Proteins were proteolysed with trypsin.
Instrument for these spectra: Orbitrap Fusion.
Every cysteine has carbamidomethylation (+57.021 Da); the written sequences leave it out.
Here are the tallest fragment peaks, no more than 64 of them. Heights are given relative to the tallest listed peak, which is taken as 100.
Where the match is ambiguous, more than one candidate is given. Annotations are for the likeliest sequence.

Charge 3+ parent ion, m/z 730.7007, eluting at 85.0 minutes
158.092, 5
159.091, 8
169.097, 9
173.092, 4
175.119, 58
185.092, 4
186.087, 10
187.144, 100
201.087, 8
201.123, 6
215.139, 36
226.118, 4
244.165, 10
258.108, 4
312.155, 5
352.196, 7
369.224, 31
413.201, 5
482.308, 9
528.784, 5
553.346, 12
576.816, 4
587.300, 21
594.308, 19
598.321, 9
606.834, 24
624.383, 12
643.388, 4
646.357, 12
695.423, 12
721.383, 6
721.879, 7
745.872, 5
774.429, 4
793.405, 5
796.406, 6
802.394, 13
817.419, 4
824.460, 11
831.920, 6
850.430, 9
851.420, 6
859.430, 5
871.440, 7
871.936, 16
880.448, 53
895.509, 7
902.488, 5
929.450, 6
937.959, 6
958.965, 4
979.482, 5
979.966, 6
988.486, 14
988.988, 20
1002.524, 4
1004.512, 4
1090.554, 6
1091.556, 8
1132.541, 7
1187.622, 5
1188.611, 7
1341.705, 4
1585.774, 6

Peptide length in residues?
Length: 20 residues.

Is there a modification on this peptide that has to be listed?
No modification to report.

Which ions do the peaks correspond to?
- y1, 175.12
- y3, 369.22
- y4, 482.31
- y5, 553.35
- y6, 624.38
- y7, 695.42
- y8, 824.46
- y9, 895.51
- y11, 1187.62
- y11²⁺, 594.31
- b10, 1132.54
- y1-NH3, 158.09
- y3-NH3, 352.20

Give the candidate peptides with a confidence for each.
{"MQNKIETSAEYAEAAALPPR": 0.99}

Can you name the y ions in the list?
y1, y3, y4, y5, y6, y7, y8, y9 and y11.